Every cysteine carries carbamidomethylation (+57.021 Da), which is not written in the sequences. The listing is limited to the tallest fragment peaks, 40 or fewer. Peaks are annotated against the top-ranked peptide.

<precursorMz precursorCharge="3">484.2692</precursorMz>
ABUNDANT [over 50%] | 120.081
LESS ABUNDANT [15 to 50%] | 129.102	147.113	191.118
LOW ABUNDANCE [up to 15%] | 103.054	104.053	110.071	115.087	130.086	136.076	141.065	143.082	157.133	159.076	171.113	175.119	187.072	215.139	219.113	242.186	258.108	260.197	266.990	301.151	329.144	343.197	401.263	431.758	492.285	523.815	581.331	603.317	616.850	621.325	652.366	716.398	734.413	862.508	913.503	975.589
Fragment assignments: 120.081: F immonium, 191.118: a2+, 129.102: y1-H2O+, 147.113: y1+, 258.108: int AAD, 130.086: y1-NH3+, 219.113: b2+, 862.508: y7+, 734.413: y6+, 329.144: int AADA, 616.850: y11++, 260.197: y2+, 104.053: M immonium, 187.072: int AD, 652.366: y12++, 115.087: int AA-CO, 621.325: y5+, 431.758: y7++, 603.317: y5-H2O+, 523.815: y9++, 492.285: y4+, 242.186: y2-H2O+, 143.082: int AA, 716.398: y6-H2O+, 159.076: int AD-CO, 581.331: y10++, 975.589: y8+
Possible peptides: {"FAADAIKLETMIK": "99%"}
Modified residues: none | Intensity explained: 89% | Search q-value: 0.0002 | Neutral mass: 1449.786 Da | Residues whose order the peaks leave open: T10-M11

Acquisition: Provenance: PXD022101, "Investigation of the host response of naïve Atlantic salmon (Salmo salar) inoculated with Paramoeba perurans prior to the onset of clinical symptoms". Material from Salmo salar was analysed. Recorded for this sample: material: blood serum. Digestion of the proteins employed trypsin. The fragmentation method was HCD, and the measurements were made on Q Exactive.